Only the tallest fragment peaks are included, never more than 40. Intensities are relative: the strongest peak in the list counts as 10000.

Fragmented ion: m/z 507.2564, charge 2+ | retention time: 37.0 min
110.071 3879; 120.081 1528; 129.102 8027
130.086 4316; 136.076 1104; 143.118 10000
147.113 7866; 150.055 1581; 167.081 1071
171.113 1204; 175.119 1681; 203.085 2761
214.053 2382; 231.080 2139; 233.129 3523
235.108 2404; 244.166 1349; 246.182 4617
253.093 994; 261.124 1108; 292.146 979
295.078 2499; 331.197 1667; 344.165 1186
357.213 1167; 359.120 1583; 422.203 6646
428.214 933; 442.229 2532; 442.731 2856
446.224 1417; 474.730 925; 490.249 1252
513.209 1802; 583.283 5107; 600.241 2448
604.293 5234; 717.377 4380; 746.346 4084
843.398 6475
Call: GIPYHDSPK
Match confidence: 0.99
Molecular formula: C46H68N12O14; Theoretical neutral mass: 1012.4978 Da; Intensity explained: 63%; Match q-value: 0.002; Precursor neutral mass: 1012.498 Da; Specificity: one end was not made by the enzyme; Residues the ladder does not order: G1-I2
Explained peaks: a2+ at 143.118 | y1-H2O+ at 129.102 | y1+ at 147.113 | y7++ at 422.203 | y7+ at 843.398 | y5+ at 583.283 | y1-NH3+ at 130.086 | y6+ at 746.346 | immonium H at 110.071 | int(PY-CO) at 233.129 | int(PYHDS) at 600.241 | int(PYHD) at 513.209 | y3+ at 331.197 | y4+ at 446.224 | y2+ at 244.166 | b2+ at 171.113 | int(PY) at 261.124 | immonium Y at 136.076 | int(HD) at 253.093 | y5++ at 292.146 | y4-H2O+ at 428.214

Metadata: enzyme=trypsin. MS instrument: Orbitrap Exploris 480 | fragmentation: HCD.